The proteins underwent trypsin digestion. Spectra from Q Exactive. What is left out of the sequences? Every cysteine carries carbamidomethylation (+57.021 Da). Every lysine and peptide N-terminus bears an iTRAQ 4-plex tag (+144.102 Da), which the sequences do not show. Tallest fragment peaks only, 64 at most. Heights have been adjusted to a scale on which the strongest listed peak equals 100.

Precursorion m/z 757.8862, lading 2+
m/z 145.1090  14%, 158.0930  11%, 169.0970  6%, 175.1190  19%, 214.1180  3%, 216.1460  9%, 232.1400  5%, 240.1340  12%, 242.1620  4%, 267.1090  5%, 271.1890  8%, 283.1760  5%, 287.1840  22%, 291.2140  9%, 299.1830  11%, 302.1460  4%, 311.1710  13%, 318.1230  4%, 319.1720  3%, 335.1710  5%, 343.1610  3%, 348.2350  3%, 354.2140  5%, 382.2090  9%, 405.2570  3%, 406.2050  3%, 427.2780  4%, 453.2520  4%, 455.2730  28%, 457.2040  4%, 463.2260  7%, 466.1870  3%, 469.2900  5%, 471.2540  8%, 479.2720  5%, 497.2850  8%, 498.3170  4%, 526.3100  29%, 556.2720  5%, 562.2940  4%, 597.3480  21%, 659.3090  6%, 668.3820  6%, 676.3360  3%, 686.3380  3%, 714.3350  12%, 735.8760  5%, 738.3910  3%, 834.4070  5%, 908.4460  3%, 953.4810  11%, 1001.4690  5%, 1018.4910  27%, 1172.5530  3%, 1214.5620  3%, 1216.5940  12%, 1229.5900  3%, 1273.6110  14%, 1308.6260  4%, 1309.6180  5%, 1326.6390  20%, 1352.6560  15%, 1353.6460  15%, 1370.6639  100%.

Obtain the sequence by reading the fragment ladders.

Taking the precursor at m/z 757.8862 with its charge of 2+, we get a neutral mass of 1513.758 Da.

y series, read from the C-terminus, beginning at water plus a proton (19.018):
y1 175.1190: +156.1012 = R
y2 232.1400: +57.0210 = G
y3 319.1720: +87.0320 = S
y4 406.2050: +87.0330 = S
y5 463.2260: +57.0210 = G
y6 562.2940: +99.0680 = V
y7 676.3360: +114.0420 = N
y9 834.4070: +158.0710 = tentatively A + S, or G + T, order unknown
y11 1018.4910: +184.0840 = tentatively P + S, order unknown
y13 1216.5940: +198.1030 = tentatively P + T, order unknown
y14 1273.6110: +57.0170 = G
Last y -> MH+ (whole peptide): 241.15 = P with the terminal +144.10

In the b series, reading runs from the N-terminus and begins at a proton (1.007):
b1 242.1620: +241.1547 = P with the terminal +144.10
b2 299.1830: +57.0210 = G
b4 497.2850: +198.1020 = tentatively P + T, order unknown
b? 738.3910: +241.1060 = unidentified residues
b? 953.4810: +215.0900 = tentatively N + T, or Q + S, order unknown

From b 738.3910, y 834.4070 and the neutral mass: 57.03 = G
From b 738.3910, y 676.3360 and the neutral mass: 101.05 = T

Combined: PG[198.1020][184.0840]GTNVGSSGR. These steps give only the mass of each gap.

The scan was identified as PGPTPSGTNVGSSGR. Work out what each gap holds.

198.1020 = PT (calculated 198.100)
184.0840 = PS (calculated 184.085)
Calculated mass 1513.761 Da; observed 1513.758 Da.

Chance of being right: 99%
Fragment assignments: 1018.4910 y11 | 175.1190 y1 | 1273.6110 y14 | 145.1090 intact tag | 1216.5940 y13 | 299.1830 b2 | 953.4810 b9 | 158.0930 y1-NH3 | 497.2850 b4 | 271.1890 a2 | 463.2260 y5 | 659.3090 y7-NH3 | 479.2720 b4-H2O | 469.2900 a4 | 556.2720 int PSGTNV | 1001.4690 y11-NH3 | 834.4070 y9 | 232.1400 y2 | 242.1620 b1 | 457.2040 int PSGTN | 302.1460 y3-NH3 | 562.2940 y6 | 406.2050 y4 | 343.1610 int TPSG | 738.3910 b7 | 676.3360 y7 | 319.1720 y3